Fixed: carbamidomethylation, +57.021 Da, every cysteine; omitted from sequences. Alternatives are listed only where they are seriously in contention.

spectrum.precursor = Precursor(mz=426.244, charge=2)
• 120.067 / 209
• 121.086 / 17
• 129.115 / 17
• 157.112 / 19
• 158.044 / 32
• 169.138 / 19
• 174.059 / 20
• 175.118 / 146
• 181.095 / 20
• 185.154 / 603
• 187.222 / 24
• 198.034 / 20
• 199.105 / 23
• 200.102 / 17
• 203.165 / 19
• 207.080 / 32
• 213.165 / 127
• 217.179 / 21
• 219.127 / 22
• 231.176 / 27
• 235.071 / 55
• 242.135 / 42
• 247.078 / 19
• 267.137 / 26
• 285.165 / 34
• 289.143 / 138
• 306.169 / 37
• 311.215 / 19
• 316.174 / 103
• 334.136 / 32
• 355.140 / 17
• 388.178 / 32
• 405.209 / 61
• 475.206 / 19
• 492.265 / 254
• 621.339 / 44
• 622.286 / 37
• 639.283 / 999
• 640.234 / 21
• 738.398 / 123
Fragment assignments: 175.118 is y1; 306.169 is y2; 492.265 is y4; 738.398 is y6; 213.165 is b2; 157.112 is y1-18; 289.143 is y2-17; 621.339 is y5-18; 622.286 is y5-17; 129.115 is imm. R
Interpretation: LVFSVMR - 0.99
Chemical formula: C39H66N10O9S; Calculated monoisotopic mass: 850.4735 Da; Explained intensity: 27%; Cleavages seen: 5 of 6; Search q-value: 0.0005; Residues the ladder does not order: S4-V5

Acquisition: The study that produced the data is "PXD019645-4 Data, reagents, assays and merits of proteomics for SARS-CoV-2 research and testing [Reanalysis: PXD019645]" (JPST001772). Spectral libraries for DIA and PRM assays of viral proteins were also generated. Digested with trypsin. The mass spectrometer was Orbitrap Fusion Lumos.